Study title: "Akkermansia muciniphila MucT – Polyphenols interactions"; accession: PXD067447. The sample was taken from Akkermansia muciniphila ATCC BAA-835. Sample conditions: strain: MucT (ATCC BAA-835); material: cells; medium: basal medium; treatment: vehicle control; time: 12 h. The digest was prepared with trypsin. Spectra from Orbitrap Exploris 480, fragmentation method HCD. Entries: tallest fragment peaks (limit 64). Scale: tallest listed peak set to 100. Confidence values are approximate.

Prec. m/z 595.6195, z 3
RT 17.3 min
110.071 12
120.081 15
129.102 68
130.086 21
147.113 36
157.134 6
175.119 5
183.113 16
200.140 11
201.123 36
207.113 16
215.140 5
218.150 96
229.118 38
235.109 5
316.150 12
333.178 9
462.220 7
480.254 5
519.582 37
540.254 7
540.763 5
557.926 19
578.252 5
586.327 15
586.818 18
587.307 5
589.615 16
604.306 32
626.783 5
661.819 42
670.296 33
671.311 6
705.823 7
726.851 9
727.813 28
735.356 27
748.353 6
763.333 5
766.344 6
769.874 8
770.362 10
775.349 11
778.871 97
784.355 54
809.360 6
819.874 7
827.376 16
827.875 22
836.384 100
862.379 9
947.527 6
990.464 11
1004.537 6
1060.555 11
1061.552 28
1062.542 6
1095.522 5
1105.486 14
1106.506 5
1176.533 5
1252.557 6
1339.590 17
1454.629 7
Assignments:
| m/z | ion |
|---|---|
| 120.081 | immonium F |
| 129.102 | y1-H2O |
| 130.086 | y1-NH3 |
| 147.113 | y1 |
| 200.140 | y2-H2O |
| 201.123 | a2 |
| 207.113 | internal SF-CO |
| 218.150 | y2 |
| 229.118 | b2 |
| 235.109 | internal SF |
| 316.150 | b3 |
| 333.178 | y3 |
| 462.220 | y4 |
| 519.582 | y13 3+ |
| 540.254 | y9 2+ |
| 557.926 | y14 3+ |
| 589.615 | prec-H2O 3+ |
| 604.306 | y10 2+ |
| 661.819 | y11 2+ |
| 735.356 | y12 2+ |
| 770.362 | y13-NH3 2+ |
| 775.349 | b13-H2O 2+ |
| 778.871 | y13 2+ |
| 784.355 | b13 2+ |
| 809.360 | y7 |
| 819.874 | b14 2+ |
| 827.376 | y14-H2O 2+ |
| 827.875 | y14-NH3 2+ |
| 836.384 | y14 2+ |
Candidate: LDSFDKNRFAEEDAK
Conf.: near certain, 99%
Monoisotopic mass: 1783.8377 Da | Protein: Redoxin domain protein (Amuc_0260, B2UMF4) | Species: Akkermansia muciniphila | Order taken from the database: N7-R8, F9-E11